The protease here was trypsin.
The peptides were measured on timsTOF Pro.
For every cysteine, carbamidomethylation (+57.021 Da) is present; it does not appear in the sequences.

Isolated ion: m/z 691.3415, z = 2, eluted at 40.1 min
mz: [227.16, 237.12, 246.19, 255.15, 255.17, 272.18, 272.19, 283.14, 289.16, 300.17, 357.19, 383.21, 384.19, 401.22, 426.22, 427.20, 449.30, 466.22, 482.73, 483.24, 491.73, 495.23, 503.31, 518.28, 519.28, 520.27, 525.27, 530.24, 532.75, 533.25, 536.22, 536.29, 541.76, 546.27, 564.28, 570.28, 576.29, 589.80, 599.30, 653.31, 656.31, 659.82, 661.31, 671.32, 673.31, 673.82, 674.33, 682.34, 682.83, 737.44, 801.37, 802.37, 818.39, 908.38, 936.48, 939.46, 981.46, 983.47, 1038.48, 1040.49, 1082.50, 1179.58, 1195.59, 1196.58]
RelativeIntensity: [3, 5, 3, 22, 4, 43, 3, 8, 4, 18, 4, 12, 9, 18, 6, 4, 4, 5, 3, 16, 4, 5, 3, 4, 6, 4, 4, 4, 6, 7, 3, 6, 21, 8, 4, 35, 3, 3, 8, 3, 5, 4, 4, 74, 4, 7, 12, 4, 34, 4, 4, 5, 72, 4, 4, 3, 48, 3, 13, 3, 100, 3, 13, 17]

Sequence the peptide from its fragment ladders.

The 2+ precursor ion, m/z 691.3415, has neutral mass 1380.668 Da.

From the C-terminus, the y series, with water plus one proton (19.018) as its origin:
y2 289.16: +270.14 = possibly N + R (order not shown)
y3 426.22: +137.06 = H
y4 483.24: +57.02 = G
y5 570.28: +87.04 = S
y6 671.32: +101.04 = T
y7 818.39: +147.07 = F
y8 981.46: +163.07 = Y
y9 1082.50: +101.04 = T
y10 1195.59: +113.09 = L/I
From the end of the y ladder to the whole peptide (MH+): 186.09 = W

b ladder from the N-terminus, baseline proton = 1.007:
b2 300.17: +299.16 = possibly L/I + W (order not shown)
b3 401.22: +101.05 = T
b4 564.28: +163.06 = Y

Putting the steps together: WLTYFTSGH[gap 270.14]. This is not a full sequence. L = Leu or Ile.

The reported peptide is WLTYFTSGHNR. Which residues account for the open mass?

Gap 270.14 -> NR (270.144)
Peptide mass: 1380.657 Da (calculated).

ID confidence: 99%
Fragment annotation:
m/z 272.18: a2
m/z 289.16: y2
m/z 300.17: b2
m/z 383.21: b3-H2O
m/z 401.22: b3
m/z 426.22: y3
m/z 466.22: y4-NH3
m/z 483.24: y4
m/z 525.27: LTYF internal
m/z 532.75: y9-H2O++
m/z 533.25: y9-H2O++ isotope
m/z 536.29: a4
m/z 541.76: y9++
m/z 546.27: b4-H2O
m/z 564.28: b4
m/z 570.28: y5
m/z 653.31: y6-H2O
m/z 671.32: y6
m/z 682.83: prec-NH3++
m/z 801.37: y7-NH3
m/z 818.39: y7
m/z 981.46: y8
m/z 1082.50: y9
m/z 1195.59: y10
m/z 1196.58: y10 isotope